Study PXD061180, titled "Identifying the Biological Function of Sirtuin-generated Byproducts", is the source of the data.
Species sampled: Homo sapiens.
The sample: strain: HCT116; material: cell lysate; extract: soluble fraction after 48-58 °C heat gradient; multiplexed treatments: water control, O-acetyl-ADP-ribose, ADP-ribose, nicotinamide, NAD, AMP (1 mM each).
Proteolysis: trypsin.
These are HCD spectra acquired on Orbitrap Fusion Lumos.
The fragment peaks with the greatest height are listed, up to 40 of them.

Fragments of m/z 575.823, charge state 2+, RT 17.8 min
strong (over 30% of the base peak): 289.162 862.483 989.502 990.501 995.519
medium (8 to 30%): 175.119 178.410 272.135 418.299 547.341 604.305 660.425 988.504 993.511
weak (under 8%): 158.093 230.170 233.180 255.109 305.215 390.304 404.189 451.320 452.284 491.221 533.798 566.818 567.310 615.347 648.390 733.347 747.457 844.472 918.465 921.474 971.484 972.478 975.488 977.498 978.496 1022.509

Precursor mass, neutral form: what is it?
The calculation (m/z − 1.00728) × 2 returns 1149.631 Da.

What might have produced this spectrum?
[+304.2071]-LELSDNR - secure

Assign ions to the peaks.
{"289.162": "y2", "862.483": "b5", "272.135": "y2-NH3", "547.341": "b2", "175.119": "y1", "604.305": "y5", "418.299": "b1", "660.425": "b3", "733.347": "y6", "747.457": "b4", "305.215": "whole tag", "567.310": "precursor-NH3++", "390.304": "a1", "566.818": "precursor-H2O++", "158.093": "y1-NH3", "491.221": "y4", "844.472": "b5-H2O", "404.189": "y3"}

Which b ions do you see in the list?
b1, b2, b3, b4 and b5.

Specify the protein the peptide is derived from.
Acidic leucine-rich nuclear phosphoprotein 32 family member A (ANP32A, P39687), residues 69 to 75.